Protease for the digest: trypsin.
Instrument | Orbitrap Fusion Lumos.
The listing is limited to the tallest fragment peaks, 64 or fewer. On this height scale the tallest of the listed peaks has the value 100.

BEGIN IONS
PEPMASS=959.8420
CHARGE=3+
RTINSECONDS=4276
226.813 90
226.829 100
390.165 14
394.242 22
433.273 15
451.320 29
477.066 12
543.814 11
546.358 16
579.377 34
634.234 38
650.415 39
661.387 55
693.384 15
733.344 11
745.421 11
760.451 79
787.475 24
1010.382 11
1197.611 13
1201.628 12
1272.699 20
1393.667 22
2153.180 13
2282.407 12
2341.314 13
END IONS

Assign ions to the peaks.
451.320 y1 +K(tmtpro), 579.377 y2 +Q, 650.415 y3 +A, 787.475 y4 +H, 394.242 y4++, 543.814 y7++ +ADI, 1272.699 y9 +AN(deam), 693.384 y10++ +I, 433.273 b1 +(tmtpro)-Q, 546.358 b2 +L, 661.387 b3 +D, 760.451 b4 +V, 1393.667 b9, 390.165 int. PYE, 634.234 int. PYEED

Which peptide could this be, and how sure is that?
(tmtpro)-QLDVPYEEDVIAN(deam)ADIHAQK(tmtpro) (0.95)

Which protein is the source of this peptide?
cytochrome-c oxidase (fixN, Q6MK05), residues 647 to 666.

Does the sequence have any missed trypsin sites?
None were missed.

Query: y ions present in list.
y1, y2, y3, y4, y7, y9 and y10.